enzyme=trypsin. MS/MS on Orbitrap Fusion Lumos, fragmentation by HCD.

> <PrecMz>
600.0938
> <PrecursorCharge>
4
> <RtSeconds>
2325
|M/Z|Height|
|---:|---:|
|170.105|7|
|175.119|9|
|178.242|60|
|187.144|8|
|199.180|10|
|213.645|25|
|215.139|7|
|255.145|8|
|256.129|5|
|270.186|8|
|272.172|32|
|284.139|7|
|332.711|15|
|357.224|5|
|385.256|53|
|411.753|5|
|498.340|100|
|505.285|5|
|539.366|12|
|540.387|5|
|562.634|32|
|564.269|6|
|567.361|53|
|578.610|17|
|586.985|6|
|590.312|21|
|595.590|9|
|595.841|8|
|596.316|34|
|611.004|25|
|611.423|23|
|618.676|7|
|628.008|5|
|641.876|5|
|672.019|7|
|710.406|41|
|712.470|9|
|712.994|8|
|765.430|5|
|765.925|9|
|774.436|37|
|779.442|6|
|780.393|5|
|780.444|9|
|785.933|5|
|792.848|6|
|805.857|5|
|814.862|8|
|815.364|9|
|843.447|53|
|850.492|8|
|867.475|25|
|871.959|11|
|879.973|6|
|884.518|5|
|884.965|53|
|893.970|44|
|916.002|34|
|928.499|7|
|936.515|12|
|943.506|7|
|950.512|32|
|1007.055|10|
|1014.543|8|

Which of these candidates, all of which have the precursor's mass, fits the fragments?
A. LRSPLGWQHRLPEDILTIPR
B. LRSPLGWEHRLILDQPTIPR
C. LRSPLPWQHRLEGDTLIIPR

Choice C, LRSPLPWQHRLEGDTLIIPR. The b and y ion matches total 12 for A, 8 for B and 25 for C.

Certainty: almost certain, 99%
Assigned peaks: {"175.119": "y1", "187.144": "int(TL-CO)", "215.139": "int(TL)", "255.145": "y2-NH3", "272.172": "y2", "284.139": "int(PW)", "332.711": "b6²⁺", "357.224": "b3", "385.256": "y3", "498.340": "y4", "505.285": "b12³⁺", "539.366": "a5", "562.634": "b14³⁺", "567.361": "b5", "595.590": "precursor-H2O⁴⁺", "595.841": "precursor-NH3⁴⁺", "596.316": "b15³⁺", "611.004": "y15³⁺", "611.423": "y5", "641.876": "y11²⁺", "710.406": "y12²⁺", "712.470": "y6", "765.430": "y13-H2O²⁺", "765.925": "y13-NH3²⁺", "774.436": "y13²⁺", "785.933": "b13²⁺", "843.447": "b14²⁺", "850.492": "b7", "867.475": "y14²⁺", "884.518": "y8", "884.965": "b15-H2O²⁺", "893.970": "b15²⁺", "916.002": "y15²⁺", "950.512": "b16²⁺", "1007.055": "b17²⁺"}